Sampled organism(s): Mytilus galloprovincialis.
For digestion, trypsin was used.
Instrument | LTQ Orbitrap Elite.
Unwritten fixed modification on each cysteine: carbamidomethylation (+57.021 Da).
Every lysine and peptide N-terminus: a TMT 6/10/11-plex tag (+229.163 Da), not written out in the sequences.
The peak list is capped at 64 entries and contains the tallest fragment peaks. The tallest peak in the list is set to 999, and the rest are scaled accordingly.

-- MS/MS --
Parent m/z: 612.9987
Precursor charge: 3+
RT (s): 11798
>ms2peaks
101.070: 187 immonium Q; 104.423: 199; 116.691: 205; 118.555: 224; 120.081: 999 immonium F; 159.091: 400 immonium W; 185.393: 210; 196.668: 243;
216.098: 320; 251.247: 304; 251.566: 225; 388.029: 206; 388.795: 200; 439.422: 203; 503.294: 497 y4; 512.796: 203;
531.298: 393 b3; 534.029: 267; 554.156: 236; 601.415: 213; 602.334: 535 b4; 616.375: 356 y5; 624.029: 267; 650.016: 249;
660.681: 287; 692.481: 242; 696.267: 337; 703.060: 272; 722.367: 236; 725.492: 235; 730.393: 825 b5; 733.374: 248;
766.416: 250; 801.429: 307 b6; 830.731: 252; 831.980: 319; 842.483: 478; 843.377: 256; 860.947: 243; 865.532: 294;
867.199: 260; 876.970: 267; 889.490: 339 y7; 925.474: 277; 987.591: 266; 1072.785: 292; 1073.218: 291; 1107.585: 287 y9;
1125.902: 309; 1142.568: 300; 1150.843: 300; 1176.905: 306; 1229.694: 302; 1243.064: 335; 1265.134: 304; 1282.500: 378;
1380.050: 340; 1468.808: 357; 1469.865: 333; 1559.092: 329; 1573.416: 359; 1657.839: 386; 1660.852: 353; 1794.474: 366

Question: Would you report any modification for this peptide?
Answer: Negative.

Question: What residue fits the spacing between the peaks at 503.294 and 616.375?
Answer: That is a gap of 113.081, so it matches leucine or isoleucine (L/I) (residue mass 113.084).

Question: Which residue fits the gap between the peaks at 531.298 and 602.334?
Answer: The observed gap, 71.036, agrees with the residue mass of alanine (A), 71.037.

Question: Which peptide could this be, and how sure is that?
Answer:
- VDSAQAFSWLSQLR [99%]

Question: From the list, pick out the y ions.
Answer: y4, y5, y7 and y9.

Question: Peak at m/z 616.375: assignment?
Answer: The peak at m/z 616.375 is y5: the last 5 residues (LSQLR), charge 1+.